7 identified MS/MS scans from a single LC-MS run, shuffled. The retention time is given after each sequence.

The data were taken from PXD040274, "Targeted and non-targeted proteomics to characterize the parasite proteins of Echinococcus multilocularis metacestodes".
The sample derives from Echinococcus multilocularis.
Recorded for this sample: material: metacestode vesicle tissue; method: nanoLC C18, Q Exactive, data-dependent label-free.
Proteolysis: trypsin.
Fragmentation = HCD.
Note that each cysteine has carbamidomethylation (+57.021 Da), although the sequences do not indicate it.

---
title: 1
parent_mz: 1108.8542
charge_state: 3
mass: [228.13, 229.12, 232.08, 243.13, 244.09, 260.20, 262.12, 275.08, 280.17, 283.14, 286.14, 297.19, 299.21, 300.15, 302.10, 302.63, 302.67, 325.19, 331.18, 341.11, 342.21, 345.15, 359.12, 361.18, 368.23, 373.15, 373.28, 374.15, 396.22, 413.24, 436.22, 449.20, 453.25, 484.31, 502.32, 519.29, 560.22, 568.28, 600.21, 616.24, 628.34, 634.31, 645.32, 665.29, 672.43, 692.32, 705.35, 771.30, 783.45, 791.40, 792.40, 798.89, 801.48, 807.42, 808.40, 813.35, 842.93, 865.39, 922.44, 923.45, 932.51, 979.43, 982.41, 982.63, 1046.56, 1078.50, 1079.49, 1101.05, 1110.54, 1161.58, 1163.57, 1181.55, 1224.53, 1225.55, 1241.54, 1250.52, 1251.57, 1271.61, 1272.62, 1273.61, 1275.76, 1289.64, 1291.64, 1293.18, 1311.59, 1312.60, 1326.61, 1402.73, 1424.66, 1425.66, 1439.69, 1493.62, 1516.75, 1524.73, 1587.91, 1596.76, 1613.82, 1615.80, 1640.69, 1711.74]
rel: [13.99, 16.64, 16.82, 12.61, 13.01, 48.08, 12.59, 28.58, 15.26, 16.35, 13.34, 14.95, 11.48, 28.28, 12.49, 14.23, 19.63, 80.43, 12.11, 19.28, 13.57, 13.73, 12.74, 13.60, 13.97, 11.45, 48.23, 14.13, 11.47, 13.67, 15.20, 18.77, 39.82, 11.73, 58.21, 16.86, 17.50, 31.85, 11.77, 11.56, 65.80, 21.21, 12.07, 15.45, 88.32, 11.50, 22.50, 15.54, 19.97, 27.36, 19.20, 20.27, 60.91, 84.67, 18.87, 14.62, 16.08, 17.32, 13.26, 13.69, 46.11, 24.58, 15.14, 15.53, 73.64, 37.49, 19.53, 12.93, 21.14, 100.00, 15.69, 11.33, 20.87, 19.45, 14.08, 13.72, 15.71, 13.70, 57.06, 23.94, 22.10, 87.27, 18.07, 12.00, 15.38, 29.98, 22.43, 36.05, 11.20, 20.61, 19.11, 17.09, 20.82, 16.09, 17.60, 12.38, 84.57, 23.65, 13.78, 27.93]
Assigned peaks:
1161.58: y10
672.43: y6
1289.64: y11
807.42: y14^2+
1613.82: y14
325.19: int PNI
1046.56: y9
801.48: y7
502.32: y4
1272.62: y11-NH3
373.28: y3
260.20: y2
932.51: y8
453.25: int PNIQ
1078.50: b10
1402.73: y12
275.08: int CN
300.15: int LDA
1711.74: b17
979.43: b9
705.35: b7
634.31: b6
1516.75: y13
798.89: y14-NH3^2+
783.45: y7-H2O
449.20: int YGLD
865.39: b8
1493.62: b15
519.29: b5
232.08: int AC
283.14: int APN
842.93: y15^2+
374.15: int CNV
228.13: int NI
1640.69: b16
413.24: int GLEL
286.14: int GLD
244.09: int QD
359.12: int GDEG
243.13: int LE
262.12: int GGF
302.10: int GDE
331.18: b3-H2O
645.32: y11^2+
484.31: y4-H2O
299.21: y5-H2O^2+
396.22: int APNI
Sequence: GKYGLDACNVGDEGGFAPNIQDNMEGLELLK
P(correct): 0.99
Other contenders: none close
Likely also present: DLYSNVVLSGGSTMYPGIADR, charge 2, m/z 1108.04; its peaks: b2 229.12, y3 361.18, y6 628.34, b6 692.32, y7 791.40, b14 1424.66
Eluted at 42.2 min

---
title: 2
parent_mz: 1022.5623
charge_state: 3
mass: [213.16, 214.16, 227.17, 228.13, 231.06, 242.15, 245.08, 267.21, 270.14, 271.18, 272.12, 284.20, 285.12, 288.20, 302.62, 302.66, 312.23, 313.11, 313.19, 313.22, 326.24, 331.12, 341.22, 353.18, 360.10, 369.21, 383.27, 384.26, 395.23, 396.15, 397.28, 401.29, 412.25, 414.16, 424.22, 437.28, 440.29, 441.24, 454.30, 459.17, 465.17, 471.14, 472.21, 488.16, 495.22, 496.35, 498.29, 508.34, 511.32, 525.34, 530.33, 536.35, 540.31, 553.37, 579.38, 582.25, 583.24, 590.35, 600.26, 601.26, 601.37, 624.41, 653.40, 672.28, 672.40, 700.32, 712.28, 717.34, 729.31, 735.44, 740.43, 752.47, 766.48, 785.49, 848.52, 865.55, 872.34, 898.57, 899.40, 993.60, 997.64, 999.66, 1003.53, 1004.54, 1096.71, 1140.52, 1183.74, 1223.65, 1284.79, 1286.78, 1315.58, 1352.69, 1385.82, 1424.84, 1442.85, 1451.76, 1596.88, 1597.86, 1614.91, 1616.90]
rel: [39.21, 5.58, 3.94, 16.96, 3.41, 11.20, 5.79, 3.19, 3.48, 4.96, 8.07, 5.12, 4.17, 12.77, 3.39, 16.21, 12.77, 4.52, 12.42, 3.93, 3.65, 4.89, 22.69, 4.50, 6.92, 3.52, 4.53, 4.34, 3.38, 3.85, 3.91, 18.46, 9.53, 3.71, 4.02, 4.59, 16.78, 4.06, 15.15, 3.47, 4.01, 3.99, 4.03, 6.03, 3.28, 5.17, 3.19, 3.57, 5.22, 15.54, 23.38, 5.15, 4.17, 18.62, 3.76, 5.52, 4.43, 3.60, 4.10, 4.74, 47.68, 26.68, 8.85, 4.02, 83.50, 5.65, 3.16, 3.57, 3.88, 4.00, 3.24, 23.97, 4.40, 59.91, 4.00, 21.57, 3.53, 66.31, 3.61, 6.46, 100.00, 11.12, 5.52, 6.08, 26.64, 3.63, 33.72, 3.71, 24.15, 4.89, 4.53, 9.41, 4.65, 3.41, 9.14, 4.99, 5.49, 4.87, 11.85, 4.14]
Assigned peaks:
997.64: y9
672.40: y6
898.57: y8
785.49: y7
601.37: y5
213.16: b2
1183.74: y11
624.41: b6
1096.71: y10
1284.79: y12
752.47: b7
530.33: y4
341.22: int LVQ
865.55: b8
553.37: b5
401.29: y3
228.13: int VQ
440.29: b4
454.30: int LVQL
288.20: y2
312.23: b3
313.19: int QLA
1614.91: y16
242.15: int QL
1442.85: y14
272.12: int VGD
360.10: int DDE
993.60: b9
488.16: int QDDE
245.08: int DE
1596.88: y16-H2O
536.35: b5-NH3
1451.76: b13
271.18: y2-NH3
331.12: int GDGT
1385.82: y13
384.26: y3-NH3
441.24: int QLAQ
472.21: int LQDD
735.44: b7-NH3
848.52: b8-NH3
227.17: int IL
397.28: int VILA
1223.65: b11
326.24: int VIL
459.17: int DDEV
231.06: int DD
1424.84: y14-H2O
Sequence: VLVQLAQLQDDEVGDGTTSVVILAAELLR
P(correct): 0.99
Other contenders: none close
Eluted at 52.3 min

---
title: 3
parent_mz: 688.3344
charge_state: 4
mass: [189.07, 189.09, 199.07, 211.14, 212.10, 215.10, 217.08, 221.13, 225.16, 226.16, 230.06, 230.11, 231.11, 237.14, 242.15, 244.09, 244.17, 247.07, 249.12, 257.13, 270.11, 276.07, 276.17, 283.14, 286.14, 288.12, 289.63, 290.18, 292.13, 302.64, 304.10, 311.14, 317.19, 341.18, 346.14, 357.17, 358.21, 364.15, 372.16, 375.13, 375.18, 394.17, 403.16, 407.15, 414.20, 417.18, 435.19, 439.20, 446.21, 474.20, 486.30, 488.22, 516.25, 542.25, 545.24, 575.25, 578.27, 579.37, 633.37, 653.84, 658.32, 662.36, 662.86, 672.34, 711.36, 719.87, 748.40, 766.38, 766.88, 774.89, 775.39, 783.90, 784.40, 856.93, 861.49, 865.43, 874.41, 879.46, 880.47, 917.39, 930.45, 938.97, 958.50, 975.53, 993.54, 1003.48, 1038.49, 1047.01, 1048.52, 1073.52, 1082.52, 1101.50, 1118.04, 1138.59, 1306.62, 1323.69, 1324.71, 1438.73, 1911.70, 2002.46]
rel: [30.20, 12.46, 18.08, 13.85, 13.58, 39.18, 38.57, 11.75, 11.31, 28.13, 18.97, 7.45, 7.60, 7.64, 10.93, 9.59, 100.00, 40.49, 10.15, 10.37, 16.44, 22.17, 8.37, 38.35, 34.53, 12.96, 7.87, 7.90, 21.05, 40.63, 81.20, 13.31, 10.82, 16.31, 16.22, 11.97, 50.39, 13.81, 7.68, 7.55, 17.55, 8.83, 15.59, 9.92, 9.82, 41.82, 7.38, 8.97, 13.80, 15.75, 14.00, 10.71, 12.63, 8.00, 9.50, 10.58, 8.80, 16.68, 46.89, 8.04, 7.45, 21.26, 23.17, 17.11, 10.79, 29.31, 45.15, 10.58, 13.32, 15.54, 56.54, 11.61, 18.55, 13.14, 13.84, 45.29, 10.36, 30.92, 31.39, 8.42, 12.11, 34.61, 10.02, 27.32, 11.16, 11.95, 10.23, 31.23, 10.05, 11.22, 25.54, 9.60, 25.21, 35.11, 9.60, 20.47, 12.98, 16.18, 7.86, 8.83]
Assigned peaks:
244.17: y2
304.10: int GMD
775.39: y13-NH3^2+
358.21: y3
633.37: y5
865.43: y14^2+
748.40: y6
417.18: b4
247.07: int MD
215.10: int DV
217.08: int SE
283.14: int FY-CO
1138.59: y9
938.97: y15^2+
286.14: int DVA
1047.01: y17^2+
189.07: int GM
719.87: y12^2+
226.16: y2-H2O
975.53: y8
1082.52: y18^2+
1118.04: y19^2+
662.86: y11^2+ isotope
662.36: y11^2+
292.13: int YQ
1323.69: y11
784.40: y13^2+ isotope
199.07: int SE-H2O
270.11: int ASE-H2O
341.18: y3-NH3
346.14: int MDV
1438.73: y12
403.16: int GMDV
774.89: y13-H2O^2+
486.30: y4
861.49: y7
364.15: int SEF
212.10: int NP
311.14: int FY
856.93: y14-NH3^2+
288.12: int ASE
516.25: b5
189.09: int SE-CO
930.45: y15-NH3^2+
357.17: int DVAA
1003.48: y16^2+
783.90: y13^2+
1073.52: y18-H2O^2+
242.15: int VAA
317.19: y5^2+
711.36: y12-NH3^2+
874.41: b9
1038.49: y17-NH3^2+
958.50: y8-NH3
244.09: int QD
439.20: int FYQ
276.17: int FK
653.84: y11-NH3^2+
658.32: b7
230.11: int AAS
435.19: int ASEF
Sequence: IGMDVAASEFYQDGKYNLDFKNPK
P(correct): 0.99
Other contenders: none close
Eluted at 36.6 min

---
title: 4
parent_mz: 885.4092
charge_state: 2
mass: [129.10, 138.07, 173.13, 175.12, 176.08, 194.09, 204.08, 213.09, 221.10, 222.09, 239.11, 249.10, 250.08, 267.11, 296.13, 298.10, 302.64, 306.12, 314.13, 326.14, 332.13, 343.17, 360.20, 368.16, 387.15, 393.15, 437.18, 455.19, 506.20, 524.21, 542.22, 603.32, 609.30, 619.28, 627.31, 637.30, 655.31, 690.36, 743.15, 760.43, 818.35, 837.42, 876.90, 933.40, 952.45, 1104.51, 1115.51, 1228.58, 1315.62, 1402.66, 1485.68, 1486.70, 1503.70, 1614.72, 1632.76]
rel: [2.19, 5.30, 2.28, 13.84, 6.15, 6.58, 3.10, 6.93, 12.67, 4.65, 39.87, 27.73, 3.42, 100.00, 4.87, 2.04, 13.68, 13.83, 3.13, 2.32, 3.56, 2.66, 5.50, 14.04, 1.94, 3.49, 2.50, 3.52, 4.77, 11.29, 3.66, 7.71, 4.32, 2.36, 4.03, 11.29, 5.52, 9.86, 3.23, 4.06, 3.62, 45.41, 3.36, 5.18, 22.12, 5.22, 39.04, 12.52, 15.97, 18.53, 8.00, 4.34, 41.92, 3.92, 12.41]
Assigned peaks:
267.11: b2
837.42: y8
1503.70: y14
239.11: a2
1115.51: y10
249.10: b2-H2O
952.45: y9
1402.66: y13
1315.62: y12
368.16: b3
175.12: y1
1228.58: y11
1632.76: y15
524.21: b5-H2O
637.30: b6-H2O
690.36: y7
1485.68: y14-H2O
603.32: y6
655.31: b6
360.20: y3
933.40: b8
1486.70: y14-NH3
627.31: a6
1614.72: y15-H2O
542.22: b5
455.19: b4
876.90: p-NH3^2+
343.17: y3-NH3
437.18: b4-H2O
Sequence: HETSSIYDFSSGVANR
P(correct): 0.99
Other contenders: none close
Eluted at 27.1 min

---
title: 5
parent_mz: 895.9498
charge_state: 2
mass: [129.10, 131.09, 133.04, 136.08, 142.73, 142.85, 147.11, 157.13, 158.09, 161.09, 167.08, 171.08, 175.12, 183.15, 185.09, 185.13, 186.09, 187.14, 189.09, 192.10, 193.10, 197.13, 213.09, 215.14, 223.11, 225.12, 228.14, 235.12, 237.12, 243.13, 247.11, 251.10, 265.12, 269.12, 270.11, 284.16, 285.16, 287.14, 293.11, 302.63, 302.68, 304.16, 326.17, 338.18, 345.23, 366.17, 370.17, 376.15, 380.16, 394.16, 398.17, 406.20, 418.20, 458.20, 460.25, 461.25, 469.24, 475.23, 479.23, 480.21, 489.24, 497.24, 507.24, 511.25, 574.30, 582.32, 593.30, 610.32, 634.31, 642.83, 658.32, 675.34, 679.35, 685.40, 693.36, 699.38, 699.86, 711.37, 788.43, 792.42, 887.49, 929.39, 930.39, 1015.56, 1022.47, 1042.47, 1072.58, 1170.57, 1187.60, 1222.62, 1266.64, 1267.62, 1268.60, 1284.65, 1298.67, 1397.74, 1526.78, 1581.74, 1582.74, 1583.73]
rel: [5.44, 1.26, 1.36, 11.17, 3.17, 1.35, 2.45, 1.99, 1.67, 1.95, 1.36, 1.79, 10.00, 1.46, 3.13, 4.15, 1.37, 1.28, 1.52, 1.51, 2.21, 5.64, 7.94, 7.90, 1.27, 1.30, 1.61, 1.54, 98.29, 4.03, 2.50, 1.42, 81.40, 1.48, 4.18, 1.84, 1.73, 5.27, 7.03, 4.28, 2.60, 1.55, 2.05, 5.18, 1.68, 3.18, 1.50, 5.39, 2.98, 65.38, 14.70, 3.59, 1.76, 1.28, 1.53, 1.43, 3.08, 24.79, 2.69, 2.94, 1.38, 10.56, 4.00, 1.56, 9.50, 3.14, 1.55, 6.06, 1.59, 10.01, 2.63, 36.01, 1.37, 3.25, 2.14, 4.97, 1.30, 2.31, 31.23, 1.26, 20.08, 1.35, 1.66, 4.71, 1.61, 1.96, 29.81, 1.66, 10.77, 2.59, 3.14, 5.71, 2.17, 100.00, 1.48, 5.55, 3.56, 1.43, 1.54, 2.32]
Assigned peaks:
1284.65: y12
237.12: a2
265.12: b2
394.16: b3
675.34: y6
788.43: y7
1072.58: y10
475.23: y4
887.49: y8
398.17: int PDGQ
136.08: immonium Y
1187.60: y11
497.24: int PDGQV
642.83: y12^2+
175.12: y1
574.30: y5
213.09: int PD
215.14: int IT
293.11: int YE
610.32: int PDGQVI
1267.62: y12-NH3
197.13: int IT-H2O
1397.74: y13
376.15: b3-H2O
287.14: y2-NH3
699.38: y13^2+
1015.56: y9
270.11: int PDG
243.13: int EL
507.24: b4
406.20: int YEL
1526.78: y14
366.17: a3
1266.64: y12-H2O
185.09: int PD-CO
658.32: y6-NH3
247.11: b2-H2O
326.17: int LPD
418.20: y3
285.16: int GQV
158.09: y1-NH3
1170.57: y11-NH3
228.14: int QV
634.31: y12-NH3^2+
304.16: y2
1298.67: b12-H2O
489.24: b4-H2O
186.09: int GQ
225.12: int EL-H2O
458.20: y4-NH3
187.14: int IT-CO
Sequence: TYELPDGQVITVGNER
P(correct): 0.99
Other contenders: none close
Eluted at 34.3 min

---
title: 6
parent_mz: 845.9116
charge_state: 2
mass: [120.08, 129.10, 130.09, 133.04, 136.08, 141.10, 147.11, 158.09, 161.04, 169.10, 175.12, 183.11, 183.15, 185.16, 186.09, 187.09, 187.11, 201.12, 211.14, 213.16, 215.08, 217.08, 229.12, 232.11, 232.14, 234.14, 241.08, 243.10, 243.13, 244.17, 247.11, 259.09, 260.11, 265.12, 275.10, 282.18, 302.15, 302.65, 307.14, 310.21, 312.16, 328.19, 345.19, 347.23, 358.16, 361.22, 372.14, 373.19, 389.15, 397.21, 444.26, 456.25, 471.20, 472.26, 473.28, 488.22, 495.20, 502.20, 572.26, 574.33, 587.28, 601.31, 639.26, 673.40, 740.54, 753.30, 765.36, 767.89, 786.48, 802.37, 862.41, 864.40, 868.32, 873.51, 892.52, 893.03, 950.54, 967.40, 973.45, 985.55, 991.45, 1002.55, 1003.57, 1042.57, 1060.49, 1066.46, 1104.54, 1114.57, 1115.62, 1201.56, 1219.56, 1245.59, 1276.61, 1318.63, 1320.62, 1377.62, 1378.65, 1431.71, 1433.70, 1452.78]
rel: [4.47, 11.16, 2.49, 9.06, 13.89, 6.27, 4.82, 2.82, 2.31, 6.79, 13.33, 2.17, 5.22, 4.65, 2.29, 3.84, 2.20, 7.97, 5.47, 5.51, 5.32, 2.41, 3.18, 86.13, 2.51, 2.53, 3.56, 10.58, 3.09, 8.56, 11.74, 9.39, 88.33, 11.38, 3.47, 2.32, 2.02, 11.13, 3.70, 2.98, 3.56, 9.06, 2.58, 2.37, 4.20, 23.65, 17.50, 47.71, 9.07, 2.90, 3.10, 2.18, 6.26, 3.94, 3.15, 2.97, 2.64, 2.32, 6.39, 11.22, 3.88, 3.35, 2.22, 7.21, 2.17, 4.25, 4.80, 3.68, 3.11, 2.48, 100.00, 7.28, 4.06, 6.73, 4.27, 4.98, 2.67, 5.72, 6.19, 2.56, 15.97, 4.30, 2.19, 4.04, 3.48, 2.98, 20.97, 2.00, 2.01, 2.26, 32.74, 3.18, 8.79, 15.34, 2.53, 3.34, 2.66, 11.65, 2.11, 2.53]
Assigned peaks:
862.41: y8
260.11: b2
232.11: a2
373.19: b3
1219.56: y11
361.22: y3
1104.54: y10
991.45: y9
1318.63: y12
175.12: y1
1431.71: y13
133.04: a1
328.19: int LVD
201.12: int DL-CO
169.10: int SV-H2O
973.45: y9-H2O
213.16: int VL
765.36: y7
185.16: int VL-CO
358.16: int DLE
472.26: b4
587.28: b5
229.12: int DL
444.26: a4
243.13: int LE
397.21: int LEPG
158.09: y1-NH3
502.20: int PGTMD
1201.56: y11-H2O
187.11: int SV
Sequence: CVLVDLEPGTMDSVR
P(correct): 0.99
Other contenders: none close
Eluted at 35.6 min

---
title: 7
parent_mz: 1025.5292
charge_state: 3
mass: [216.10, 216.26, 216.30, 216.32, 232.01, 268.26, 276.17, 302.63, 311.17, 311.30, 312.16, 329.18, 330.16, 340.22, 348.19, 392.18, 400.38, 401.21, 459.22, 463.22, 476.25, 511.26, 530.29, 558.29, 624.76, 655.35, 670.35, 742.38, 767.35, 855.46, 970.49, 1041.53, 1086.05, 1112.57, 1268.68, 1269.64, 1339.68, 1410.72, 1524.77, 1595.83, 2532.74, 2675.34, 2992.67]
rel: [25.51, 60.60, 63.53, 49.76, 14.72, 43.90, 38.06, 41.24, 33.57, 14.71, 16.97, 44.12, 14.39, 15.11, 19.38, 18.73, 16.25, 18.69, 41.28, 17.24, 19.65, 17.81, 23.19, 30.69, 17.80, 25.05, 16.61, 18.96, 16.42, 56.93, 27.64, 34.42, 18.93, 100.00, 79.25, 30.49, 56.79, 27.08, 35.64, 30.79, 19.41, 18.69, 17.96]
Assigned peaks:
1112.57: y10
1268.68: y12
855.46: y7
1339.68: y13
329.18: b3
459.22: b4-NH3
276.17: y2
1524.77: y15
1041.53: y9
311.17: b3-H2O
1595.83: y16
558.29: b5-NH3
970.49: y8
1410.72: y14
216.10: b2
655.35: y5
476.25: b4
348.19: int SLF
742.38: y6
1086.05: y21^2+
392.18: int LYD
463.22: int FVSE
312.16: b3-NH3
670.35: y13^2+
Sequence: QSLFVSEIALYDIANAAGVAADLSHIETR
P(correct): 0.99
Other contenders: none close
Eluted at 55.6 min